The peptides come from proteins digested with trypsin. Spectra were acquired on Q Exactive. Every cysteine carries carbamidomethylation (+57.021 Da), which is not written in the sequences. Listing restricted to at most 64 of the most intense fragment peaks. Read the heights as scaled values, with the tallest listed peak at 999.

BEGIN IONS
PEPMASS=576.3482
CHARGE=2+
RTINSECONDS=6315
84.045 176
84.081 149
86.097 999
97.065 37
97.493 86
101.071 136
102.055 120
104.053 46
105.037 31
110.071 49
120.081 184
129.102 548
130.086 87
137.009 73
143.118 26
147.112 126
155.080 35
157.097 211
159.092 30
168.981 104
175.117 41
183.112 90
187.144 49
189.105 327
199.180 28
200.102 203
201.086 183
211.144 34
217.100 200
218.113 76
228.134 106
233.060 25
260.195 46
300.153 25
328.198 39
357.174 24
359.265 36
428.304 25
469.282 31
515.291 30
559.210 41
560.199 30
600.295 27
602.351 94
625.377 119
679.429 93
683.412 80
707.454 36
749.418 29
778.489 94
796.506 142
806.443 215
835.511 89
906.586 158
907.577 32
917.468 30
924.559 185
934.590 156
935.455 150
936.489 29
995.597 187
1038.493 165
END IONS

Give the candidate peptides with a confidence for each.
GVAGALRPLVQA
Confidence: secure

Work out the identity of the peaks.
{"immonium L/I": 86.097, "a2": 129.102, "b2": 157.097, "y2-H2O": 200.102, "y10": 995.597, "y9": 924.559, "y2-NH3": 201.086, "immonium Q-NH3": 84.045, "a10": 906.586, "b10": 934.590, "y7": 796.506, "immonium Q": 101.071, "b7": 625.377, "b3": 228.134, "b9": 835.511, "y6": 683.412, "y2": 218.113, "PL internal": 211.144, "b6": 469.282, "y3-NH3": 300.153}

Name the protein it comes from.
Cytochrome b-c1 complex subunit Rieske, mitochondrial (LOC700087, G7NLE4, Macaca mulatta), residues 21 to 32; the same sequence is also encoded elsewhere (other genes: 1).